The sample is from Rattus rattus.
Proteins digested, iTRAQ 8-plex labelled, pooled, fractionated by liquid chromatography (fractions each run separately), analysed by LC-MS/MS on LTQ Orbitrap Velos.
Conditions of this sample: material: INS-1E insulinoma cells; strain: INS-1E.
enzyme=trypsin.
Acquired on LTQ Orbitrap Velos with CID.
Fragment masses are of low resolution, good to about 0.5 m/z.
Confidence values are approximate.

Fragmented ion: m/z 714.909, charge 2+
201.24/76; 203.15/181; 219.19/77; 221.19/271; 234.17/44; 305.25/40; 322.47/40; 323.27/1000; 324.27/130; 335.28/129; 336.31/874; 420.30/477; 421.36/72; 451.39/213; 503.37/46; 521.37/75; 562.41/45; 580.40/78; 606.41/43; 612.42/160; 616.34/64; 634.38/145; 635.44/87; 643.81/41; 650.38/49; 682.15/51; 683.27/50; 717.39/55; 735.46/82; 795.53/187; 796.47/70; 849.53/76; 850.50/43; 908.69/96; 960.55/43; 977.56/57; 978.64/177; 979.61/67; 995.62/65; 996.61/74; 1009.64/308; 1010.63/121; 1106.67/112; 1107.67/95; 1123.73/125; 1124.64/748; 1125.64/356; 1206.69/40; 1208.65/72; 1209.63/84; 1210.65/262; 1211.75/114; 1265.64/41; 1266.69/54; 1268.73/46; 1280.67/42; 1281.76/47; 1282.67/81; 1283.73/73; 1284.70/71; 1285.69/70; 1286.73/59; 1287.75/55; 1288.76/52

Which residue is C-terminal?
It is lysine (K).

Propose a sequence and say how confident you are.
(itraq8)-DTLTNEK(itraq8)
Conf.: 99%

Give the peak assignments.
420.30,b1
421.36,b1 iso1
451.39,y1
503.37,b2-H2O
521.37,b2
562.41,y2-H2O
580.40,y2
606.41,a3
616.34,b3-H2O
634.38,b3
717.39,b4-H2O
735.46,b4
795.53,y4
796.47,y4 iso1
849.53,b5
850.50,b5 iso1
908.69,y5
960.55,b6-H2O
978.64,b6
979.61,b6 iso1
1009.64,y6
1010.63,y6 iso1

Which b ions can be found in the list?
b1, b2, b3, b4, b5 and b6.

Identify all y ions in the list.
y1, y2, y4, y5 and y6.

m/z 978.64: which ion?
The peak at m/z 978.64 is assigned to b6, which represents the first 6 residues (DTLTNE), charge 1+.